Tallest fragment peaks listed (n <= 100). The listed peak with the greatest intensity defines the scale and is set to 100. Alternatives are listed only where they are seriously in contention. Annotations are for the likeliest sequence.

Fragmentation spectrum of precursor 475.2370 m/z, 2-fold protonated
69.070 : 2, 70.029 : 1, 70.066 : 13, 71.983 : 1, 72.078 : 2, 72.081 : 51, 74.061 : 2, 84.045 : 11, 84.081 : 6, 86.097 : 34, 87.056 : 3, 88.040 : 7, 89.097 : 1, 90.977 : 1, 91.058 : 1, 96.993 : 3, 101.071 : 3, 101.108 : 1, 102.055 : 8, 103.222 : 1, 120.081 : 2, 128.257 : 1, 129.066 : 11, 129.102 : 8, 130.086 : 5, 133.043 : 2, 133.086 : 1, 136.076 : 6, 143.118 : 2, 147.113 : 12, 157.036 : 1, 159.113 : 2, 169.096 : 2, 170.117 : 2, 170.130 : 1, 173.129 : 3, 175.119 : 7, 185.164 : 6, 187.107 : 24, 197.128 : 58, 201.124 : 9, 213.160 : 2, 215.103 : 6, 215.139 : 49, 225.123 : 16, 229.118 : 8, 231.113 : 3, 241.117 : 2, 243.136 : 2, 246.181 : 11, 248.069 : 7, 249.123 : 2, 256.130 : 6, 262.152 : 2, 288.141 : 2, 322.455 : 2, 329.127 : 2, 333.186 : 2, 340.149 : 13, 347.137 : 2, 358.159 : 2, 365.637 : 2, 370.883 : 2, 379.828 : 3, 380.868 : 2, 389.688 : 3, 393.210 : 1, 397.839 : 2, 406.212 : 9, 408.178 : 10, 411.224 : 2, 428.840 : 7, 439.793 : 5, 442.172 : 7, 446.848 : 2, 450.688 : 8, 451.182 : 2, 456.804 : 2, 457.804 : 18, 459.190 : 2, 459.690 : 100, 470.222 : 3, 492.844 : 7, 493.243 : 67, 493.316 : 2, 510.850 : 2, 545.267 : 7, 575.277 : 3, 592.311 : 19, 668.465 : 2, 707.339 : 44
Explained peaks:
72.081,imm V
84.045,imm E-H2O
84.081,imm K-NH3
86.097,imm L/I
88.040,imm D
101.108,imm K
102.055,a1
129.102,y1-H2O
130.086,y1-NH3
133.043,imm C(cam)
147.113,y1
159.113,int VS-CO
169.096,int VS-H2O
187.107,int VS
201.124,int ID-CO
215.103,int DV
215.139,a2
225.123,b2-H2O
229.118,int ID
243.136,b2
246.181,y2
248.069,int SC[+57.0215]
329.127,int VSC[+57.0215]-H2O
340.149,b3-H2O
347.137,int VSC[+57.0215]
358.159,b3
406.212,y3
493.243,y4
592.311,y5
707.339,y6
Sequence: EIDVSC[+57.0215]VK (confidence 99%)
Calculated monoisotopic mass: 948.4586 Da
Precursor mass error: +0.9 ppm
Bonds covered: 6 of 7
Protein: Ephrin type-B receptor 3 (Ephb3, P54754)
Species: Mus musculus

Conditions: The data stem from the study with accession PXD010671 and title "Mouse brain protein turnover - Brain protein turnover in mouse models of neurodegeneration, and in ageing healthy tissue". This sample is of Mus musculus origin. The sample: medium: heavy lysine (13C6-lysine) diet. Proteins were subjected to digestion with trypsin. Which instrument and fragmentation? Q Exactive and HCD.